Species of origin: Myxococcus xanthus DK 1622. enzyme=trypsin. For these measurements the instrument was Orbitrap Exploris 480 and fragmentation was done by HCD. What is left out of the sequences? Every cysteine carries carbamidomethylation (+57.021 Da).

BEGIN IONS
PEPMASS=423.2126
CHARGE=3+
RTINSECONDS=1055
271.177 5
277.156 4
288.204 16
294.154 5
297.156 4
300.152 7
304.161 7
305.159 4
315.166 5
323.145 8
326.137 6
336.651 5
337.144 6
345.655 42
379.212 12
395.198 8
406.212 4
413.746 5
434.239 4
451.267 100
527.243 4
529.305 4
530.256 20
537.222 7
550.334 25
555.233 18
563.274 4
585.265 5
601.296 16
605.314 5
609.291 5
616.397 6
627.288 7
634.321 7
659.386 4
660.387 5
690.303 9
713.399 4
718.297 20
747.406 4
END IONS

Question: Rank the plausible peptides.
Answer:
1) GVHTCYVYLR [0.99]

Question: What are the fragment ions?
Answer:
y2 288.20
y3 451.27
y4 550.33
y5 713.40
b3 294.15
b4 395.20
b5 555.23
b6 718.30
y2-NH3 271.18
y3-NH3 434.24
b5-H2O 537.22
a5 527.24
a6 690.30
internal YL 277.16

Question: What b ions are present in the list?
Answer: b3, b4, b5 and b6.